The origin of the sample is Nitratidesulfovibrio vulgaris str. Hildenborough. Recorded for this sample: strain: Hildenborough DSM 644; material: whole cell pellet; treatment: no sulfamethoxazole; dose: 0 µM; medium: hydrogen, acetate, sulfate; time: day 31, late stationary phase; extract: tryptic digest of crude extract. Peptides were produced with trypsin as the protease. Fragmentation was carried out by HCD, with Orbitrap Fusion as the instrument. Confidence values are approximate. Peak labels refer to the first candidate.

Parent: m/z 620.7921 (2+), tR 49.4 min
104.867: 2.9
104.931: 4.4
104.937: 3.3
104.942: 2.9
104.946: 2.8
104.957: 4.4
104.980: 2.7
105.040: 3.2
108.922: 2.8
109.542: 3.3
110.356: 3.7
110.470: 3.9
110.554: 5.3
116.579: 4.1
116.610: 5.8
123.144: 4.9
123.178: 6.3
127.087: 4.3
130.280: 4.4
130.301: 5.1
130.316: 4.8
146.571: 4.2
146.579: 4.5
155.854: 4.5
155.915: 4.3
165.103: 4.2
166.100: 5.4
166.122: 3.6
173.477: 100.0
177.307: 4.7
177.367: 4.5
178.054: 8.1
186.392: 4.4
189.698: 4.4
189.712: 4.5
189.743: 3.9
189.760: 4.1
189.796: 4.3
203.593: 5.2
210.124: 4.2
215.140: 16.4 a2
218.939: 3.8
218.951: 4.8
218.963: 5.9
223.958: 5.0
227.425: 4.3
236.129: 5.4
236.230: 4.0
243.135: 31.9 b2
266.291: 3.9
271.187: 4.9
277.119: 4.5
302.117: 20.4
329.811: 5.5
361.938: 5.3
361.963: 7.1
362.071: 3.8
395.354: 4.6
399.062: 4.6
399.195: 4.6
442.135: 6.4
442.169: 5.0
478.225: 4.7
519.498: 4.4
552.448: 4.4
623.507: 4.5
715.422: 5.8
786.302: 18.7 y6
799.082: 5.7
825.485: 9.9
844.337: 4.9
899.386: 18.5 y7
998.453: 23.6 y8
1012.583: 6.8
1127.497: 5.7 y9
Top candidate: IEVIDYDDMK
Confidence: 90%
Modifications: none
Molecular formula: C54H85N11O20S
Precursor error: +0.3 ppm
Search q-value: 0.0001
Precursor neutral mass: 1239.570 Da